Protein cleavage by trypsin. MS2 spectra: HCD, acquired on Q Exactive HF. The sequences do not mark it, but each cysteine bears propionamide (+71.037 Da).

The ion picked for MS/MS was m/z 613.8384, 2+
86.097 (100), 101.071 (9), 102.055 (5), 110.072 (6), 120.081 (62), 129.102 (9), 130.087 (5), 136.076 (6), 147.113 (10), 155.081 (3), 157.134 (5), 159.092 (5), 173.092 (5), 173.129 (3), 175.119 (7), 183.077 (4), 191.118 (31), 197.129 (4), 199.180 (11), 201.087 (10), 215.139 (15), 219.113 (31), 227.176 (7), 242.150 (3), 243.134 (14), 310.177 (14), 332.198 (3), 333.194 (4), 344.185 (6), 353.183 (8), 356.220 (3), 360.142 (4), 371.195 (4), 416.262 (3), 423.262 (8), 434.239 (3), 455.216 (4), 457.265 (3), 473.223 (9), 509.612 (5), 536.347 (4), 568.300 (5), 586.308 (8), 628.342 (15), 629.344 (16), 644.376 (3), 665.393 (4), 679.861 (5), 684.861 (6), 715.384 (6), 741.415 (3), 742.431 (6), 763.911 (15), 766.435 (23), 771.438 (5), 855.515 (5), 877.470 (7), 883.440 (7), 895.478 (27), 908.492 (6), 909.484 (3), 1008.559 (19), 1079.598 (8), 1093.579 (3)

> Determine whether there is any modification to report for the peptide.
No, none.

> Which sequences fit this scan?
1. FAIETELIYK	99%

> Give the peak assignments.
86.097 imm. L/I; 102.055 imm. E; 120.081 imm. F; 129.102 y1-H2O; 130.087 y1-NH3; 136.076 imm. Y; 147.113 y1; 191.118 a2; 199.180 LI-CO internal; 215.139 IE-CO internal; 219.113 b2; 227.176 LI internal; 243.134 IE internal; 310.177 y2; 332.198 b3; 333.194 y5²⁺; 344.185 IET internal; 356.220 ELI internal; 360.142 ETE internal; 423.262 y3; 457.265 TELI internal; 473.223 IETE internal; 536.347 y4; 665.393 y5; 766.435 y6; 877.470 y7-H2O; 895.478 y7; 1008.559 y8; 1079.598 y9